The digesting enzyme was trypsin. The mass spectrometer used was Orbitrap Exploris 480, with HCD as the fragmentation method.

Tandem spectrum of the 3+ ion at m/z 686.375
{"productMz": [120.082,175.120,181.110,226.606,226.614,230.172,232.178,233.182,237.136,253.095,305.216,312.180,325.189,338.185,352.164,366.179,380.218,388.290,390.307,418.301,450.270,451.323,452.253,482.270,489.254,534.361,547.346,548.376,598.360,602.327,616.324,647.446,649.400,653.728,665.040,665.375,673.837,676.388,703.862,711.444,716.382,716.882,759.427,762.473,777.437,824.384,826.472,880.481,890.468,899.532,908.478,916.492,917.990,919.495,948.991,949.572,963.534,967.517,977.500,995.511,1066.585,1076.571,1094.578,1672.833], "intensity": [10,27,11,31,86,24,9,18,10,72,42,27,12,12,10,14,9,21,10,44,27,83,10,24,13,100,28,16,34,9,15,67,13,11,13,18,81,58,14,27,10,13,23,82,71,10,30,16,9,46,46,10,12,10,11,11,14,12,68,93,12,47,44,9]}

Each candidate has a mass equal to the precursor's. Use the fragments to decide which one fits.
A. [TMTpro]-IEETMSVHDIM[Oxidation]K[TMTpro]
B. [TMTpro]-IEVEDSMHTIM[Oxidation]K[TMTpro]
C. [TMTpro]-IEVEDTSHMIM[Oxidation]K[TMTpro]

Selected: A, [TMTpro]-IEETMSVHDIM[Oxidation]K[TMTpro]. b and y ions matched in the spectrum: 15 for A, 8 for B and 8 for C.

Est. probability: 99%
Peak identities: internal VH 237.136, internal HD 253.095, whole tag 305.216, internal VHD 352.164, internal HDI 366.179, a1 390.307, b1 418.301, y5-CH4SO^2 450.270, y1 451.323, y5^2 482.270, y2-CH4SO 534.361, b2 547.346, y2 598.360, b8^2 616.324, y3-CH4SO 647.446, prec-CH4SO^3 665.040, prec-CH4SO^3 isotope 665.375, b9^2 673.837, b3 676.388, y3 711.444, b4-H2O 759.427, y4-CH4SO 762.473, b4 777.437, y4 826.472, a5 880.481, b5-H2O 890.468, y5-CH4SO 899.532, b5 908.478, y5 963.534, a6 967.517, b6-H2O 977.500, b6 995.511, a7 1066.585, b7-H2O 1076.571, b7 1094.578